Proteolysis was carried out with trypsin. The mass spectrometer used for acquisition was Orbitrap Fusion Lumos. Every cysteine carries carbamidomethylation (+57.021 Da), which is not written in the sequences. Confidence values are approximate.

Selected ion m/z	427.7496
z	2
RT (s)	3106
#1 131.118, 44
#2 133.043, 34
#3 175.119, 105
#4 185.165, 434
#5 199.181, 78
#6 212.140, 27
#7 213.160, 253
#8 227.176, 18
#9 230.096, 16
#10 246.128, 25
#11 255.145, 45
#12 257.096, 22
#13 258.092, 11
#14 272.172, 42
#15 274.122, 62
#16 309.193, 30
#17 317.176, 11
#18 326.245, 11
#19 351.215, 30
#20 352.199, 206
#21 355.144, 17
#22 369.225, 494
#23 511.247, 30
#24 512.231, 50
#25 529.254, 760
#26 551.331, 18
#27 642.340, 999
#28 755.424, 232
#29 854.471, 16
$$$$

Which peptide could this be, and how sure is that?
VLICPPR
ID confidence: 0.99

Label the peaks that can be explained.
y1 175.119
y2 272.172
y3 369.225
y4 529.254
y5 642.340
y6 755.424
b2 213.160
b3 326.245
y2-NH3 255.145
y3-H2O 351.215
y3-NH3 352.199
y4-H2O 511.247
y4-NH3 512.231
a2 185.165
internal-LI-CO 199.181
internal-LI 227.176
internal-CP-CO 230.096
internal-IC-CO 246.128
internal-CP 258.092
internal-IC 274.122
internal-CPP 355.144
Imm-C(cam) 133.043